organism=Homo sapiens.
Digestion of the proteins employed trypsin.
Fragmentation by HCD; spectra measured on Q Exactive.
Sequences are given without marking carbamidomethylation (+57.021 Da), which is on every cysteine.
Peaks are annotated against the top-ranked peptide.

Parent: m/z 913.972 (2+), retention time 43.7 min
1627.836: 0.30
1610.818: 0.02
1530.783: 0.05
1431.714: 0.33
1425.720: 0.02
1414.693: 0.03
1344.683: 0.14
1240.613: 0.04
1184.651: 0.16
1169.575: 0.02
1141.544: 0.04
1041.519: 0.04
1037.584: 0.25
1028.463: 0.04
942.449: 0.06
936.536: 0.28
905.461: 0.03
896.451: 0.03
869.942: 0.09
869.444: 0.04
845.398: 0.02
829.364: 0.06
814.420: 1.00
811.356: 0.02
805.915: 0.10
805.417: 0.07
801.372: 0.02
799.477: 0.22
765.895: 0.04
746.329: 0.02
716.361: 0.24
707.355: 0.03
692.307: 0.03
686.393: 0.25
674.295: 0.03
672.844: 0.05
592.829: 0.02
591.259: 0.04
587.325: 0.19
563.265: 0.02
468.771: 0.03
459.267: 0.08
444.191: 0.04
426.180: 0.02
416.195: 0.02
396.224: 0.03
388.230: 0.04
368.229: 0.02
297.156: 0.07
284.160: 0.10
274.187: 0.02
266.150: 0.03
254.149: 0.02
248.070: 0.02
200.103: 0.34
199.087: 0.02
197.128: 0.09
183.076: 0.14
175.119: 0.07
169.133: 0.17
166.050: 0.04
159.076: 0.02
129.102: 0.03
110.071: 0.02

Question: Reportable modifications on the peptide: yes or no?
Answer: No, nothing to report.

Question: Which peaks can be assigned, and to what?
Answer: 110.071 is Imm-H | 169.133 is PV-CO internal | 175.119 is y1 | 183.076 is b2-NH3 | 197.128 is PV internal | 200.103 is b2 | 248.070 is SC internal | 266.150 is PVS-H2O internal | 274.187 is y2 | 284.160 is PVS internal | 297.156 is b3 | 368.229 is a4 | 388.230 is y3 | 396.224 is b4 | 444.191 is PVSC internal | 459.267 is y4 | 468.771 is y8++ | 587.325 is y5 | 591.259 is PVSCF internal | 592.829 is y10++ | 672.844 is y11++ | 686.393 is y6 | 692.307 is PVSCFT internal | 707.355 is y12-H2O++ | 716.361 is y12++ | 765.895 is y13++ | 799.477 is y7 | 805.417 is y14-H2O++ | 805.915 is y14-NH3++ | 814.420 is y14++ | 869.444 is y15-H2O++ | 869.942 is y15-NH3++ | 905.461 is prec-NH3++ | 936.536 is y8 | 1028.463 is b9 | 1037.584 is y9 | 1141.544 is b10 | 1184.651 is y10 | 1240.613 is b11 | 1344.683 is y11 | 1414.693 is y12-NH3 | 1431.714 is y12 | 1530.783 is y13 | 1610.818 is y14-NH3 | 1627.836 is y14

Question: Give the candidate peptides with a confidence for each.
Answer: AQPVSCFTHLVQANVR
How sure: 99%
Competing matches: none in contention

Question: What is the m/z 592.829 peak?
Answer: The m/z 592.829 peak is y10++, meaning the last 10 residues (FTHLVQANVR), charge 2+.

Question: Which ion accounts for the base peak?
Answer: The ion y14++ accounts for m/z 814.420: the last 14 residues (PVSCFTHLVQANVR), charge 2+.